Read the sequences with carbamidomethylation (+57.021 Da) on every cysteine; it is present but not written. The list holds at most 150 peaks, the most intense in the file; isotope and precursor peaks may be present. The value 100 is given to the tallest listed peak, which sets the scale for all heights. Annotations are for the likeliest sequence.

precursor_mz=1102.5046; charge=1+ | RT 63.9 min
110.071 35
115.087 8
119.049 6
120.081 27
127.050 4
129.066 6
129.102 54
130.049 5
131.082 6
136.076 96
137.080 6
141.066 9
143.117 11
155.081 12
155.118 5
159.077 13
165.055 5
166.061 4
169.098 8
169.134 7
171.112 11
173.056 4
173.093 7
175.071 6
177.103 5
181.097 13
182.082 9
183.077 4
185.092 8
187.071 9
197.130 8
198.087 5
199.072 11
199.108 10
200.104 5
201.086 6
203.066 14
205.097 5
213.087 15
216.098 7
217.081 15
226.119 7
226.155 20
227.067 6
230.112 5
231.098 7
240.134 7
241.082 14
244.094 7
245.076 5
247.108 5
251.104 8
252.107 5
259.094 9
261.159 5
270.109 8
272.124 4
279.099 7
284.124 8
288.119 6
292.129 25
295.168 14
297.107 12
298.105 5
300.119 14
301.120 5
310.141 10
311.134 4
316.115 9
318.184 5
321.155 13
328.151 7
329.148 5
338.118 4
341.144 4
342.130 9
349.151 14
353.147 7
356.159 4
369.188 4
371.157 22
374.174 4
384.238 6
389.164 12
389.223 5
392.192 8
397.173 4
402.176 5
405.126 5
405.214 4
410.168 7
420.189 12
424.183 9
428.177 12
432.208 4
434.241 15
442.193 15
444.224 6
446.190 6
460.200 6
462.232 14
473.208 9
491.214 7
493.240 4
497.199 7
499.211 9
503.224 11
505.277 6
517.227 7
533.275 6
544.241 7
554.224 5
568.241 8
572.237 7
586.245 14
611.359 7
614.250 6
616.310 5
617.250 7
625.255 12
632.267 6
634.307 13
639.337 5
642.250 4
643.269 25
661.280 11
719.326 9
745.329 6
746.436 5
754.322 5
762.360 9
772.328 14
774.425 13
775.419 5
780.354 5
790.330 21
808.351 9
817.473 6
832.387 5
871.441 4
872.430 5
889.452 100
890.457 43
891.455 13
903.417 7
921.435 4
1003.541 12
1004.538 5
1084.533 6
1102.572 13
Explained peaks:
182.082  y1 +Y
295.168  y2 +L
159.077  b2 +AS
288.119  b3 +E
389.164  b4 +T
460.200  b5 +A
517.227  b6 +G
661.280  b8 +SG
808.351  b9 +F
921.435  b10 +L
442.193  b5-H2O
499.211  b6-H2O
586.245  b7-H2O
643.269  b8-H2O
903.417  b10-H2O
131.082  a2
432.208  a5
780.354  a9
198.087  int. AGS-H2O
216.098  int. AGS
230.112  int. TAG
292.129  int. SGF
318.184  int. GFL
349.151  int. GSGF
405.214  int. SGFL
120.081  immonium F
136.076  immonium Y
137.080  immonium Y M+1
Leading candidate: ASETAGSGFLY, confident
Mods: none; Formula: C49H71N11O18; Explained intensity: 24%; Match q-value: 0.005; Precursor neutral mass: 1101.497 Da; Stretches of unproven order: A1-S2, S7-G8

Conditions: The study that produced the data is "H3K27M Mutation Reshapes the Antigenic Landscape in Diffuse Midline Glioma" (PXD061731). The sample was sourced from Homo sapiens. The sample: strain: BT245; material: cells; genotype: H3K27M knockout (mutant H3F3A allele disrupted); health: diffuse midline glioma, H3K27-altered; treatment: untreated; medium: tumour stem medium; extract: HLA class I immunoprecipitation (W6/32). Data were acquired on peptides that had not been treated with a protease. Which instrument and fragmentation? Orbitrap Exploris 480 and HCD.